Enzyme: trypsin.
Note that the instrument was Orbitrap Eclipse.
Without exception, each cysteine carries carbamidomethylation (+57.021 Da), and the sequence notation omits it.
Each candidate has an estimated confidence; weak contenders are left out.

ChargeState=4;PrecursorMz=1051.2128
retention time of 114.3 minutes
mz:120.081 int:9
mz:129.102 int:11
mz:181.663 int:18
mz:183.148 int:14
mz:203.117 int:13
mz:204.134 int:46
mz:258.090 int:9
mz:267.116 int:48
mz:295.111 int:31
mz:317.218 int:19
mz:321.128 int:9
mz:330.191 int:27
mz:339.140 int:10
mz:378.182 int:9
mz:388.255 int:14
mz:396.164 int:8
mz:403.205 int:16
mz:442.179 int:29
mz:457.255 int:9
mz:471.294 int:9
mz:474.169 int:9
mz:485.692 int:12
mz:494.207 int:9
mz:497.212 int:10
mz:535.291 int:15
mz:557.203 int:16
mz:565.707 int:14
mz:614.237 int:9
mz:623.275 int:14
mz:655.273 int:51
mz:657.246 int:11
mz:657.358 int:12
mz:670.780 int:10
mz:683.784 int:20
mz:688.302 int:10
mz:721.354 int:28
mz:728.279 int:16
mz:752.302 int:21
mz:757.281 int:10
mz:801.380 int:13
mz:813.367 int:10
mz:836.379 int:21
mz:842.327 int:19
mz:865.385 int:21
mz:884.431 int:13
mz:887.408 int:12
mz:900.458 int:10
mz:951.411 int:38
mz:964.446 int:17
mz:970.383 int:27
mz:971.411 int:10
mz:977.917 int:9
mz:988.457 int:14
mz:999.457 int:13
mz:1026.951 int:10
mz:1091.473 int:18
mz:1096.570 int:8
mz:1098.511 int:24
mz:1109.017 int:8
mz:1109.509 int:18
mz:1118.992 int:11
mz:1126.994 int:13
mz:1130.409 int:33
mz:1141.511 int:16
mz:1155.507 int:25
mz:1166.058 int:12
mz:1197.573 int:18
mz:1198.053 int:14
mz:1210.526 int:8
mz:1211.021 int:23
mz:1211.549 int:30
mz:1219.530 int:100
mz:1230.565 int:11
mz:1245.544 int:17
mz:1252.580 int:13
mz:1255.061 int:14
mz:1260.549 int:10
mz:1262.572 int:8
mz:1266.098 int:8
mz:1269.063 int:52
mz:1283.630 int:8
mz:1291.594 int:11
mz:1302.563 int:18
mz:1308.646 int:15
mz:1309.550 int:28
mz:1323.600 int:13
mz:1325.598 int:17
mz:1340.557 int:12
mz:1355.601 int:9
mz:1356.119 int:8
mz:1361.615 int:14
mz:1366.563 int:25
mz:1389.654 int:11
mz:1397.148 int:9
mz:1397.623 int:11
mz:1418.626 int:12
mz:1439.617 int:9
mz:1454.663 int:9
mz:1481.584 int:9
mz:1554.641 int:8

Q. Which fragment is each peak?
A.
| m/z | ion |
|---|---|
| 204.134 | y2 +GK |
| 317.218 | y3 +L |
| 388.255 | y4 +A |
| 535.291 | y5 +M[Oxidation] |
| 721.354 | y7 +GE |
| 836.379 | y8 +D |
| 951.411 | y9 +D |
| 1309.550 | y12 +PCT |
| 655.273 | y12^2+ |
| 1366.563 | y13 +G |
| 683.784 | y13^2+ |
| 1481.584 | y14 +D |
| 339.140 | b3 +SNH |
| 396.164 | b4 +G |
| 497.212 | b5 +T |
| 657.246 | b6 +C |
| 728.279 | b7 +A |
| 842.327 | b8 +N |
| 970.383 | b9 +Q |
| 485.692 | b9^2+ |
| 1130.409 | b10 +C |
| 565.707 | b10^2+ |
| 614.237 | b11^2+ +P |
| 1340.557 | b12 +I |
| 670.780 | b12^2+ |
| 1439.617 | b13 +V |
| 1554.641 | b14 +D |
| 1026.951 | b19^2+ |
| 1091.473 | b20^2+ +E |
| 1126.994 | b21^2+ +A |
| 1155.507 | b22^2+ +G |
| 1219.530 | b23^2+ +Q |
| 813.367 | b23^3+ |
| 1269.063 | b24^2+ +V |
| 1325.598 | b25^2+ +I |
| 1418.626 | b27^2+ +AD |
| 129.102 | y1-18 |
| 471.294 | y5-64 |
| 657.358 | y7-64 |
| 887.408 | y9-64 |
| 988.457 | y10-64 |
| 1245.544 | y12-64 |
| 623.275 | y12-64^2+ |
| 1302.563 | y13-64 |
| 321.128 | b3-18 |
| 557.203 | b10-17^2+ |
| 1210.526 | b23-18^2+ |
| 1211.021 | b23-17^2+ |
| 258.090 | internal-CP |

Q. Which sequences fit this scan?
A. SNHGTCANQCPIVDAGDRVEAGQVIADGPCTDDGEM[Oxidation]ALGK
Reliability: 99%
Also possible: none

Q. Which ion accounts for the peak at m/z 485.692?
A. The peak at m/z 485.692 belongs to b9^2+, i.e. the first 9 residues (SNHGTCANQ), charge 2+.

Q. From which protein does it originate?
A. DNA-directed RNA polymerase subunit beta (rpoB, P9WGY9), residues 678 to 717.

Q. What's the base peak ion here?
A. The ion at m/z 1219.530 is b23^2+, corresponding to the first 23 residues (SNHGTCANQCPIVDAGDRVEAGQ), charge 2+.